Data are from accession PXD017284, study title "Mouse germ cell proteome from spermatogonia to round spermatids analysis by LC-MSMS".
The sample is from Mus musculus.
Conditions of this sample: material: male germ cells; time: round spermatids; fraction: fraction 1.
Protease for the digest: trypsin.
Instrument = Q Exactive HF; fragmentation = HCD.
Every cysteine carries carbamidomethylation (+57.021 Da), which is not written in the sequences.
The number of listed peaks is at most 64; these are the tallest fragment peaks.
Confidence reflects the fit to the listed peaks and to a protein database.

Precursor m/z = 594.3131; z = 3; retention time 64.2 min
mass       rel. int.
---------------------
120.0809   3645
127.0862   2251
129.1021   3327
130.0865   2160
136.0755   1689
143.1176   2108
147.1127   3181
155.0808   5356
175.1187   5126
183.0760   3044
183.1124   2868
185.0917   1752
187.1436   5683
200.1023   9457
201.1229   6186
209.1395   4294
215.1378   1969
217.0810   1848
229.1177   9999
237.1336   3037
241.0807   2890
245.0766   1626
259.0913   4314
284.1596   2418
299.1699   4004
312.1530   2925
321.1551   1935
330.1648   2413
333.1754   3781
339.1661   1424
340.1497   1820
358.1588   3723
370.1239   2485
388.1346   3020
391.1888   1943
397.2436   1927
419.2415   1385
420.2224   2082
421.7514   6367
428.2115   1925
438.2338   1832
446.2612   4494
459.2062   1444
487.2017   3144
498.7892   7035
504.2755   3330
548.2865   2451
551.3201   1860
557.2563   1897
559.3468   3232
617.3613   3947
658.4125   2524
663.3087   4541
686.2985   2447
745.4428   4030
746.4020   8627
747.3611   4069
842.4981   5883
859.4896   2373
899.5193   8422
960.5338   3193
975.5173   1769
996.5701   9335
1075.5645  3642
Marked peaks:
* 147.11 = y1
* 333.18 = y3
* 446.26 = y4
* 559.35 = y5
* 658.41 = y6
* 745.44 = y7
* 842.50 = y8
* 421.75 = y8^2
* 899.52 = y9
* 996.57 = y10
* 498.79 = y10^2
* 200.10 = b2
* 299.17 = b3
* 428.21 = b4
* 557.26 = b5
* 686.30 = b6
* 129.10 = y1-H2O
* 130.09 = y1-NH3
* 183.08 = b2-NH3
* 284.16 = internal-PSV
* 339.17 = internal-PGPS
* 340.15 = internal-VEE-H2O
* 358.16 = internal-VEE
* 370.12 = internal-EEE-H2O
* 388.13 = internal-EEE
* 397.24 = internal-PSVI
* 438.23 = internal-PGPSV
* 487.20 = internal-VEEE
* 551.32 = internal-PGPSVI
Candidate: AQVEEEVPGPSVILGEK
Reliability: 99%
Modified residues: none
Calculated monoisotopic mass: 1779.9254 Da
Matched intensity: 48%
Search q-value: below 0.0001
From protein: Mediator of DNA damage checkpoint protein 1 (Mdc1, Q5PSV9)
Protein positions: 513-529
Precursor neutral mass: 1779.917 Da
Order taken from the database: A1-Q2, G15-E16
Another precursor seems to contribute: IDTIEIITDR [z=2] - y1 175.12, b2 229.12, b3 330.16, y4 504.28, y5 617.36, y6 746.40, y7 859.49, y8 960.53, y9 1075.56